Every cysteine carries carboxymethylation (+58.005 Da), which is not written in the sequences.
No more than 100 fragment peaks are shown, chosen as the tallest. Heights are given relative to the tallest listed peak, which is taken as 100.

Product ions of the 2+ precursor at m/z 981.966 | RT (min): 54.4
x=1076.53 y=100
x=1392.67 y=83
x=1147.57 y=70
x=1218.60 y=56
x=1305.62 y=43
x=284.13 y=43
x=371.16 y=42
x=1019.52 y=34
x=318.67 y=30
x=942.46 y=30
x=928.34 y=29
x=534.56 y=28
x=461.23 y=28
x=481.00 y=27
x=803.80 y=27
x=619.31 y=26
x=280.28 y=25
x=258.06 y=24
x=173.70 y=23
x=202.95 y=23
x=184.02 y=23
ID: SPADSLSSAAGASELSAEGAGK (fairly high)
Calculated monoisotopic mass: 1961.9178 Da; Share of listed intensity explained: 64%; Backbone bonds with an ion: 9 of 21; Source protein: Interferon regulatory factor 2-binding protein 2 (Irf2bp2, E9Q1P8); Order not fixed by the main ion series: S1-D4, S5-L6, A12-L15, S16-A17, E18-K22
Identified fragments: 284.13 [internal-PAD], 371.16 [b4], 461.23 [y5], 619.31 [y7], 1019.52 [y11], 1076.53 [y12], 1147.57 [y13], 1218.60 [y14], 1305.62 [y15], 1392.67 [y16]

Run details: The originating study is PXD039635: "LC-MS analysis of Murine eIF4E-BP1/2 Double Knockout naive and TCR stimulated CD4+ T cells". Organism(s): Mus musculus. Proteomes of naive CD4+ T cells from eIF4E-BP1/2 double knockout and wild type mice are compared before and after 48 h TCR stimulation. The design tests the effect of loss of the eIF4E-binding proteins and of T cell stimulation. Experimental condition: material: CD4+ T cells. The peptides come from proteins digested with trypsin. The mass spectrometer was Orbitrap Fusion.